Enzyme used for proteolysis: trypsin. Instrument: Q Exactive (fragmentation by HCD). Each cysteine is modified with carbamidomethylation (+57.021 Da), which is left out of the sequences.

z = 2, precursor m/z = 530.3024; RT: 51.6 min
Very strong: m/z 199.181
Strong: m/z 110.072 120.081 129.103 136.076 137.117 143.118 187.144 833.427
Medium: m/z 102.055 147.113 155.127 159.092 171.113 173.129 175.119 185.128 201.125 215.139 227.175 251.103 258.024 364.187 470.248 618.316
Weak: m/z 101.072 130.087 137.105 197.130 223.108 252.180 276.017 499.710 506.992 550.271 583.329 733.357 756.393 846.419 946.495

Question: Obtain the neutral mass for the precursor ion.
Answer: 1058.590 Da, found by subtracting 1.00728 from the m/z and multiplying the difference by 2.

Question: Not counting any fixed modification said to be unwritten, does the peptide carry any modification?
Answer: Yes. The peptide carries the following: a heavy SILAC label on K8.

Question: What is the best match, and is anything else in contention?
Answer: IISYLWEK[Label:13C(6)15N(2)] [99%]

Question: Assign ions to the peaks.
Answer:
- 155.13: y1+
- 470.25: y3+
- 583.33: y4+
- 833.43: y6+
- 227.18: b2+
- 137.12: y1-H2O+
- 199.18: a2+
- 364.19: int(ISY)
- 102.06: immonium E
- 136.08: immonium Y
- 159.09: immonium W

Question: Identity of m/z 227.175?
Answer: The peak at m/z 227.175 is assigned to b2+, which represents the first 2 residues (II), charge 1+.

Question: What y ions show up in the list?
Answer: y1, y3, y4 and y6.

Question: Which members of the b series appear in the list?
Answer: b2.

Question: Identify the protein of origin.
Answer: Dyslexia-associated protein KIAA0319-like protein (KIAA0319L, Q8IZA0, Homo sapiens), residues 629 to 636.